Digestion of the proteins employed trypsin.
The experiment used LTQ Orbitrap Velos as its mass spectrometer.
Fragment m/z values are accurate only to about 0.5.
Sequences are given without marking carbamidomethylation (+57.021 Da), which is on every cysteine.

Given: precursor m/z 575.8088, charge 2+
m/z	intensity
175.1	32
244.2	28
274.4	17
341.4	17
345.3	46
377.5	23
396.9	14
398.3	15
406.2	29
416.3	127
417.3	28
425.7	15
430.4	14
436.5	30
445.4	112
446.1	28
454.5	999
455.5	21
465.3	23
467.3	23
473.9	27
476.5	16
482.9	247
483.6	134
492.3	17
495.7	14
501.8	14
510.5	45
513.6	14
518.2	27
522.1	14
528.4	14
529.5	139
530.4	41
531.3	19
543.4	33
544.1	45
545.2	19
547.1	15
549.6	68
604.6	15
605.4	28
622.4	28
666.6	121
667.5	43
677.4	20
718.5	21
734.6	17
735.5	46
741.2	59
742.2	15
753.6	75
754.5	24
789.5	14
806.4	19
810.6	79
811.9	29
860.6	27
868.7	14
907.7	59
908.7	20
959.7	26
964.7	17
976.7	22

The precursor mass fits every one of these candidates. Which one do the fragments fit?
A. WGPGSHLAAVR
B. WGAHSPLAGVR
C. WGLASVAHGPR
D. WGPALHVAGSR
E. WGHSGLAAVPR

A.

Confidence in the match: almost certain
Explained peaks:
175.1,y(1)
345.3,y(3)
416.3,y(4)
529.5,y(5)
666.6,y(6)
753.6,y(7)
377.5,y(7)++
810.6,y(8)
907.7,y(9)
454.5,y(9)++
482.9,y(10)++
244.2,b(2)
622.4,b(6)
976.7,b(10)
445.4,y(9)-H2O++
467.3,b(5)-H2O
417.3,y(4) isotope
530.4,y(5) isotope
667.5,y(6) isotope
754.5,y(7) isotope
908.7,y(9) isotope